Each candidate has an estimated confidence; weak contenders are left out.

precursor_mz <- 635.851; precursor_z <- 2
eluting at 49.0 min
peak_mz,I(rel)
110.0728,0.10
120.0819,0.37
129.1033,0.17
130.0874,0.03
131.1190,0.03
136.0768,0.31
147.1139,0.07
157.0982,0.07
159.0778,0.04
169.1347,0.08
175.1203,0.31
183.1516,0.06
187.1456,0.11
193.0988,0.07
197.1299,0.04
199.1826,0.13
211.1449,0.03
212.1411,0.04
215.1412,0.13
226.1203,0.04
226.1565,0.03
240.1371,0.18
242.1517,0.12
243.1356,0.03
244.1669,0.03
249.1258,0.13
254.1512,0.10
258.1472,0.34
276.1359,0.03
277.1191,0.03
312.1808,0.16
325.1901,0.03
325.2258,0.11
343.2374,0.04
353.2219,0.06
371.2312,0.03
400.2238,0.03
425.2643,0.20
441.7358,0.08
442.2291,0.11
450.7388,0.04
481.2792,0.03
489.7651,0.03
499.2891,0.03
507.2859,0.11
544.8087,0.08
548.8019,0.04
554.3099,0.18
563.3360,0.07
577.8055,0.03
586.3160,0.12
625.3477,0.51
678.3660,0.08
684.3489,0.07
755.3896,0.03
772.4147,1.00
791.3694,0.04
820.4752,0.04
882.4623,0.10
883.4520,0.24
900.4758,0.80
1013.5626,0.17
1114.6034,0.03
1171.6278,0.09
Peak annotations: 175.1203 is y1, 312.1808 is y2, 425.2643 is y3, 554.3099 is y4, 625.3477 is y5, 772.4147 is y6, 900.4758 is y7, 450.7388 is y7(2+), 1013.5626 is y8, 507.2859 is y8(2+), 1114.6034 is y9, 1171.6278 is y10, 586.3160 is y10(2+), 157.0982 is b2, 258.1472 is b3, 371.2312 is b4, 499.2891 is b5, 548.8019 is b10(2+), 755.3896 is y6-NH3, 882.4623 is y7-H2O, 883.4520 is y7-NH3, 441.7358 is y7-H2O(2+), 442.2291 is y7-NH3(2+), 577.8055 is y10-NH3(2+), 240.1371 is b3-H2O, 353.2219 is b4-H2O, 481.2792 is b5-H2O, 129.1033 is a2, 343.2374 is a4, 159.0778 is int(GT), 187.1456 is int(TL-CO), 197.1299 is int(TL-H2O), 215.1412 is int(TL), 242.1517 is int(LQ), 243.1356 is int(EL), 276.1359 is int(QF), 400.2238 is int(GTLQ), 110.0728 is immonium H, 120.0819 is immonium F
Putative peptide: VGTLQFAELHR - almost certain
Explained intensity: 78% | Species: Homo sapiens | Observed mass: 1269.687 Da | Order not fixed by the main ion series: none

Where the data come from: Sample from Homo sapiens. The spectra were recorded with HCD fragmentation.